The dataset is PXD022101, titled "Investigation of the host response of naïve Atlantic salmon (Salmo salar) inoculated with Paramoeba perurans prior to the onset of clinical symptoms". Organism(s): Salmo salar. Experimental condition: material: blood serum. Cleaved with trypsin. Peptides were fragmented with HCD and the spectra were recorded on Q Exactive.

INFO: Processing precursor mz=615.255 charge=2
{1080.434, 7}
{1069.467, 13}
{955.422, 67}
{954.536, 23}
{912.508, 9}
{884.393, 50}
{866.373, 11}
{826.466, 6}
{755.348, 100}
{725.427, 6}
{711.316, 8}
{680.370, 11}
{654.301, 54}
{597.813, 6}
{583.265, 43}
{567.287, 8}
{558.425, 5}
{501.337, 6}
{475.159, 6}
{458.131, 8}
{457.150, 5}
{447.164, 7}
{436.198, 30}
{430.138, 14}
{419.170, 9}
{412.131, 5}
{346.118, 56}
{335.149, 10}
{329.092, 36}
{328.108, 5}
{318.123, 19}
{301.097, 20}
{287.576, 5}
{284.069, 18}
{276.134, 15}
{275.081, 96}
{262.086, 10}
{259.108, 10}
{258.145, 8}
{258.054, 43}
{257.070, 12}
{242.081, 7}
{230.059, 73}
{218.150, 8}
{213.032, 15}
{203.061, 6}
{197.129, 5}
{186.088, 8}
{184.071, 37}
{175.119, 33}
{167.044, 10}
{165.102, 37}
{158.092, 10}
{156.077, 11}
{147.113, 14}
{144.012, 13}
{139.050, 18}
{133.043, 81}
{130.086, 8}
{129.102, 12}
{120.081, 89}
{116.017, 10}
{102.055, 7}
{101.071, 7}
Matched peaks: 175.119 y1+ +R | 335.149 y2+ +C[+57.0215] | 436.198 y3+ +T | 583.265 y4+ +F | 654.301 y5+ +A | 755.348 y6+ +T | 884.393 y7+ +E | 955.422 y8+ +A | 1069.467 y9+ +N | 275.081 b2+ +C[+57.0215]N | 346.118 b3+ +A | 475.159 b4+ +E | 158.092 y1-NH3+ | 419.170 y3-NH3+ | 866.373 y7-H2O+ | 257.070 b2-H2O+ | 258.054 b2-NH3+ | 328.108 b3-H2O+ | 329.092 b3-NH3+ | 457.150 b4-H2O+ | 458.131 b4-NH3+ | 133.043 a1+ | 318.123 a3+ | 447.164 a4+ | 186.088 int(NA) | 262.086 int(TC[+57.0215]) | 102.055 imm E | 120.081 imm F
Candidate: C[+57.0215]NAETAFTC[+57.0215]R
Conf.: firm
Mods: carbamidomethylation on C1 and carbamidomethylation on C9
Molecular formula: C48H76N16O18S2
Calculated monoisotopic mass: 1228.4965 Da
Explained intensity: 66%
Bonds covered: 9 of 9
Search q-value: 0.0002
Source protein: Plasminogen (plg, A0A1S3S8H0)
Position in protein: 52-61
Protein's organism: Salmo salar
Order not shown by the fragments: none